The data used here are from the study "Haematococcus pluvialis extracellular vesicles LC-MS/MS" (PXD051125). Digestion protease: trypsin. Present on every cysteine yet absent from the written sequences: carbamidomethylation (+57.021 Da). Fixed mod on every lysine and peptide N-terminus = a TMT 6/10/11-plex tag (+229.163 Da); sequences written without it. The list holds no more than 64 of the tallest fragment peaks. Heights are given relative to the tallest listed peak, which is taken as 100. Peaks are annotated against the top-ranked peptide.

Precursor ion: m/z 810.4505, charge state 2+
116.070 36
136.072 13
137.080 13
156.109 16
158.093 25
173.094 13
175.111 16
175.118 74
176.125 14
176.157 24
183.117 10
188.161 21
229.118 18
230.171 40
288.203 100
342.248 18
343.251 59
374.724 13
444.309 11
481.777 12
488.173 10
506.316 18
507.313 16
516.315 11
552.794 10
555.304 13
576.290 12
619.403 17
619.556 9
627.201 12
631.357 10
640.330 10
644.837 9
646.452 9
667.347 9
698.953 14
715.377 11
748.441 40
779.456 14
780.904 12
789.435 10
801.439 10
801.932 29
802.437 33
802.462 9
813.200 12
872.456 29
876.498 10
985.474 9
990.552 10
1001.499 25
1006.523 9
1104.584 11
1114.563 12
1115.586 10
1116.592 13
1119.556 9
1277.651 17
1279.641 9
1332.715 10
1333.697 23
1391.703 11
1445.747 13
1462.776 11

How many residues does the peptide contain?
Residues: 11.

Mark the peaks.
y1	175.12
y2	288.20
y4	516.32
y7	872.46
y8	1001.50
y9	1114.56
y10	1277.65
b1	343.25
b2	506.32
b3	619.40
b4	748.44
b5	876.50
b6	990.55
b7	1104.58
b9	1332.72
y1-NH3	158.09
prec-H2O++	801.44
prec-NH3++	801.93
internal LD	229.12
tag ion	230.17
prec-NH3++ iso1	802.44

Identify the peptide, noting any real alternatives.
LYLEQNNLDIR [99%]